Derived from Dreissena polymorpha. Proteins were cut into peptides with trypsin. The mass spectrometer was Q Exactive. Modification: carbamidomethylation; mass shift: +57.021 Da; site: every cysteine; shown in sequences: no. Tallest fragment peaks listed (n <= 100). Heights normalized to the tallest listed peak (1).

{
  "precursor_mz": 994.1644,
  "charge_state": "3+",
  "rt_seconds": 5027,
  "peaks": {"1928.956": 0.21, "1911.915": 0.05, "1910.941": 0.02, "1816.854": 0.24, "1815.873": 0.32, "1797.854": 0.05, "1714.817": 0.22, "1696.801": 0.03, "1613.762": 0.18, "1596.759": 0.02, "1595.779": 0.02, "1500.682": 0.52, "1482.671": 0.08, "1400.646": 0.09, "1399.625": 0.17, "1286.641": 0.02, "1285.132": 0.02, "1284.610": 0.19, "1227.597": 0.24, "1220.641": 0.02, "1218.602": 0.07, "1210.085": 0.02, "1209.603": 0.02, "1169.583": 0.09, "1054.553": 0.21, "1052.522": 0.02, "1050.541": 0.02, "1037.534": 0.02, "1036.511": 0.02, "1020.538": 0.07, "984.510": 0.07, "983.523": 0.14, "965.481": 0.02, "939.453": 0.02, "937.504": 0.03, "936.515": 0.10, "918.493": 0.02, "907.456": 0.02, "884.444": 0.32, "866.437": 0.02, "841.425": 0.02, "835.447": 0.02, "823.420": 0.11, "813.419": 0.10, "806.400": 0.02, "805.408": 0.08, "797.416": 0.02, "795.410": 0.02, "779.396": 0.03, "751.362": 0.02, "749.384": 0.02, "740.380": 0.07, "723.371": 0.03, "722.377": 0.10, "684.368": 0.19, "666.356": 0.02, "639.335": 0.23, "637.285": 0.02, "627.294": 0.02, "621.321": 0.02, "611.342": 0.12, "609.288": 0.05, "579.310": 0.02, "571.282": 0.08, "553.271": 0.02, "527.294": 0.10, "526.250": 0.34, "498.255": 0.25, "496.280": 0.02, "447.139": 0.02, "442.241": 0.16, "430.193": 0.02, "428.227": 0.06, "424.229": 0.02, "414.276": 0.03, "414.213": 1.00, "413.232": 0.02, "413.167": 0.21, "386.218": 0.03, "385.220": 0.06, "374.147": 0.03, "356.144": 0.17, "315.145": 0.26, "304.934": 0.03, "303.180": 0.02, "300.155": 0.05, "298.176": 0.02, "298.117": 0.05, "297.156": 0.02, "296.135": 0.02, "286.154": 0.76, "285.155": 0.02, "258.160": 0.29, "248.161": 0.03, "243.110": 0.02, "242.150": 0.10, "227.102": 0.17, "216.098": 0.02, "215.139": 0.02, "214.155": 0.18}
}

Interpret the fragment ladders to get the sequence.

Precursor m/z 994.1644 at 3+ works out to 2979.471 Da neutral mass.

y series from the C-terminal end, starting value H2O + H+ (19.018):
y2 248.161: +229.143 = tentatively K + T, order unknown
y3 385.220: +137.059 = H
y4 442.241: +57.021 = G
y5 571.282: +129.041 = E
y6 684.368: +113.086 = L/I
y7 813.419: +129.051 = E
y8 884.444: +71.025 = A
y9 983.523: +99.079 = V
y10 1054.553: +71.030 = A
y11 1169.583: +115.030 = D
y12 1284.610: +115.027 = D
y13 1399.625: +115.015 = D
y14 1500.682: +101.057 = T
y15 1613.762: +113.080 = L/I
y16 1714.817: +101.055 = T
y17 1815.873: +101.056 = T
y18 1928.956: +113.083 = L/I
MH+ exceeds the last y ion by 1051.52, corresponding to a stretch of undetermined residues

b series from the N-terminal end, starting value H+ (1.007):
b2 286.154: +285.147 = tentatively E + R, or V + W, order unknown
b3 414.213: +128.059 = Q
b4 527.294: +113.081 = L/I
b(n) 939.453: +412.159 = a stretch of undetermined residues

Joining the ladders at b 939.453 and y 1928.956: 113.08 = L/I

What the steps support is [285.147]QL[412.159]LLTTLTDDDAVAELEGH[229.143]; they leave the rest open. Read L as L or I.

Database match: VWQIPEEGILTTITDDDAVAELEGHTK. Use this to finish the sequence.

285.147: VW, 285.148 by calculation
412.159: PEEG, 412.159 by calculation
229.143: TK, 229.143 by calculation
Whole peptide: calculated 2979.471 Da, measured 2979.471.

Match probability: 0.99
Peak identities: 414.213 is b_3, 286.154 is b_2, 1500.682 is y_14, 526.250 is internal PEEGI, 884.444 is y_8, 1815.873 is y_17, 258.160 is a_2, 315.145 is internal WQ, 1227.597 is y_23^2, 639.335 is internal PEEGIL, 1714.817 is y_16, 1054.553 is y_10, 413.167 is internal PEEG, 1928.956 is y_18, 1284.610 is y_12, 684.368 is y_6, 1613.762 is y_15, 214.155 is internal QI-28, 1399.625 is y_13, 356.144 is internal PEE, 227.102 is internal PE, 442.241 is y_4, 983.523 is y_9, 242.150 is internal QI, 527.294 is b_4, 813.419 is y_7, 1169.583 is y_11, 571.282 is y_5, 1482.671 is y_14-18, 1218.602 is y_23-18^2, 385.220 is y_3, 428.227 is internal WQI, 300.155 is internal EGI, 1797.854 is y_17-18, 1911.915 is y_18-17, 1696.801 is y_16-18, 248.161 is y_2, 386.218 is a_3, 1595.779 is y_15-18, 1037.534 is y_10-17, 1910.941 is y_18-18, 1596.759 is y_15-17, 939.453 is b_8, 447.139 is internal TDDD, 424.229 is y_4-18, 866.437 is y_8-18, 553.271 is y_5-18, 666.356 is y_6-18, 795.410 is y_7-18, 215.139 is internal LT, 296.135 is internal GHT